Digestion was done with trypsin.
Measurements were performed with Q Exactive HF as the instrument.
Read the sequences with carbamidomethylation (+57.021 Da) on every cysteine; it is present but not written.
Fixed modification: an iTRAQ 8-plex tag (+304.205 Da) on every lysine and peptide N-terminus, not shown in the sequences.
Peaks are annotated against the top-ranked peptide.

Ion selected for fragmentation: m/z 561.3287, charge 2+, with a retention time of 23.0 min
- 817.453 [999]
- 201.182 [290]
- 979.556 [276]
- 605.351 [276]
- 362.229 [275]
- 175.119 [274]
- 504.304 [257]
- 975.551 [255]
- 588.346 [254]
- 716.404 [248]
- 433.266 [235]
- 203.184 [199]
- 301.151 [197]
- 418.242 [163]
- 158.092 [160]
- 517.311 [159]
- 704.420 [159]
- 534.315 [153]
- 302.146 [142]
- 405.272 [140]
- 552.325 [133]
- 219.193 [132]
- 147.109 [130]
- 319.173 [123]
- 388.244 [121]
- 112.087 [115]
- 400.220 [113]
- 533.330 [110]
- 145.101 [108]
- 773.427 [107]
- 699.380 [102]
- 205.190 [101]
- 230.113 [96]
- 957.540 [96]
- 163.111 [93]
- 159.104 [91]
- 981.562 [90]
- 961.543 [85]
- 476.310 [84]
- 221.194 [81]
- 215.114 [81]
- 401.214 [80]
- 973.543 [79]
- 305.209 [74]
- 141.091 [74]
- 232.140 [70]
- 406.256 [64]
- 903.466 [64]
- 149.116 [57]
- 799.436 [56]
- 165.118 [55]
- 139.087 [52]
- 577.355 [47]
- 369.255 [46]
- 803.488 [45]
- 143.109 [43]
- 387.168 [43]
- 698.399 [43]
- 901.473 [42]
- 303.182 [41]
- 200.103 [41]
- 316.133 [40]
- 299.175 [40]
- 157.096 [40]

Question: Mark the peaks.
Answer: {"y1 +R": 175.119, "y2 +G": 232.140, "y3 +S": 319.173, "y4 +V": 418.242, "y5 +V": 517.311, "y6 +A": 588.346, "y7 +Q": 716.404, "b1 +T": 406.256, "b2 +Q": 534.315, "b3 +A": 605.351, "b4 +V": 704.420, "b5 +V": 803.488, "y1-NH3": 158.092, "y2-NH3": 215.114, "y3-NH3": 302.146, "y4-NH3": 401.214, "y7-H2O": 698.399, "y7-NH3": 699.380, "a3": 577.355, "precursor-H2O(2+)": 552.325, "imm R-NH3": 112.087}

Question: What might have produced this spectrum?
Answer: {"TQAVVSGR": "99%"}

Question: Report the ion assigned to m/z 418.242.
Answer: m/z 418.242 = y4; the last 4 residues (VSGR), charge 1+.